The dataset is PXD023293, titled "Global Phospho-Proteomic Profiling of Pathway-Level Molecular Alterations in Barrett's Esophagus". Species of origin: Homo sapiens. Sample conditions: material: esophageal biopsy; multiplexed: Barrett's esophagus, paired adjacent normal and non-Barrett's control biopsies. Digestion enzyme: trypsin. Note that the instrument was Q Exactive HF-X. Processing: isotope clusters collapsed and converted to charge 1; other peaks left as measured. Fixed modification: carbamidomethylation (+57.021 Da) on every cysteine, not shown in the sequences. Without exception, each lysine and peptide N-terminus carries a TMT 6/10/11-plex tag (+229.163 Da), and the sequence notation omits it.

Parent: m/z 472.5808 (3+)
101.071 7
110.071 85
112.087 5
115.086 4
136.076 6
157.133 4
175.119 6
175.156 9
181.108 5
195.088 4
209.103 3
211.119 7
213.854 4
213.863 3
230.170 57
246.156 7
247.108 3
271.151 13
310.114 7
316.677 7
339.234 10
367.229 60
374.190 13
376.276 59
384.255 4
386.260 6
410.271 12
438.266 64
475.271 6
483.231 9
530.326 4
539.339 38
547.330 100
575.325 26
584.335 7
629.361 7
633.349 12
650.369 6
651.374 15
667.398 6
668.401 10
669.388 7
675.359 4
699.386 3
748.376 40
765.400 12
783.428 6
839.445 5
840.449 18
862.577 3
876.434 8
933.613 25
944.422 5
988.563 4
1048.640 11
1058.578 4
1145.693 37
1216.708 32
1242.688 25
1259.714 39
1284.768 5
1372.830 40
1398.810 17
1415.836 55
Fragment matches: 175.119 -> y1+ +R, 675.359 -> y6+, 475.271 -> b3+ +GTS, 209.103 -> y3-NH3++, 110.071 -> immonium H, 112.087 -> immonium R-NH3, 230.170 -> cleaved tag
Sequence: GTSHEAGIVCR, weak